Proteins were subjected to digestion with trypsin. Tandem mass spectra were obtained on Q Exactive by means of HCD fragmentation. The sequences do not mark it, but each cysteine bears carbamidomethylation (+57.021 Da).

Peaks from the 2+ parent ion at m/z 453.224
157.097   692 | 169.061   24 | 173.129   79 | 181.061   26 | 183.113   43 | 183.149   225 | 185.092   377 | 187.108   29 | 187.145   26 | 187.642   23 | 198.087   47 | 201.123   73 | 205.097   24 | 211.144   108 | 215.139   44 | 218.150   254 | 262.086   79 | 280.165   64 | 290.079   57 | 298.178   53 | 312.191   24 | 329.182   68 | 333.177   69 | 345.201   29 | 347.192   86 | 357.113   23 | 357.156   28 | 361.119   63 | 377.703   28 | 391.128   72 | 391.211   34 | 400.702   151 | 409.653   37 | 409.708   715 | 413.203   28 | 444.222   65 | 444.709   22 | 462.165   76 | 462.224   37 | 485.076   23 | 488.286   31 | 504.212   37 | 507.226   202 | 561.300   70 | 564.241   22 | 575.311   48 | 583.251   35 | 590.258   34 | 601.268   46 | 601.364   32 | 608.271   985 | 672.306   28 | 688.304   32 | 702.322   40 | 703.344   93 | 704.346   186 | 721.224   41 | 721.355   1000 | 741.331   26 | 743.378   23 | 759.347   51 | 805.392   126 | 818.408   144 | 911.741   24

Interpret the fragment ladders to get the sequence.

At charge 2+, a precursor m/z of 453.224 gives a neutral mass of 904.433 Da.

The y ladder begins at 19.018 (water plus a proton) and is read from the C-terminus:
y2 218.150: +199.132 = maybe A + K; order not shown
y3 347.192: +129.042 = E
y4 507.226: +160.034 = C(+57.02)
y5 608.271: +101.045 = T
y6 721.355: +113.084 = L/I
y7 818.408: +97.053 = P
Step from the last y ion to MH+: 87.03 = S

b series, N-terminal end first, starting from the mass of a proton (1.007):
b2 185.092: +184.085 = maybe P + S; order not shown
b3 298.178: +113.086 = L/I
b 688.304: +390.126 = a stretch of undetermined residues
Beyond the last b ion, up to the whole peptide (MH+, less water): 199.13 = maybe A + K; order not shown

Putting the steps together: SPLTCE[199.132]. This is not a full sequence. L is written for L/I.

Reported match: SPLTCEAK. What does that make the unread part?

AK weighs 199.132, for the gap of 199.132.
Total: 904.432 Da calculated, 904.433 Da from the precursor.

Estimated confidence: almost certain, 99%
Peaks accounted for:
mz,ion
157.097,a2
183.149,int. PL-CO
185.092,b2
187.145,int. LT-CO
201.123,y2-NH3
211.144,int. PL
215.139,int. LT
218.150,y2
262.086,int. TC
280.165,b3-H2O
290.079,int. CE
298.178,b3
312.191,int. PLT
329.182,y3-H2O
347.192,y3
361.119,int. CEA
391.128,int. TCE
400.702,y7-H2O^2+
409.708,y7^2+
444.222,prec-H2O^2+
444.709,prec-NH3^2+
462.165,int. TCEA
504.212,int. LTCE
507.226,y4
590.258,y5-H2O
601.268,int. PLTCE
608.271,y5
672.306,int. PLTCEA
688.304,b6
703.344,y6-H2O
721.355,y6
741.331,b7-H2O
818.408,y7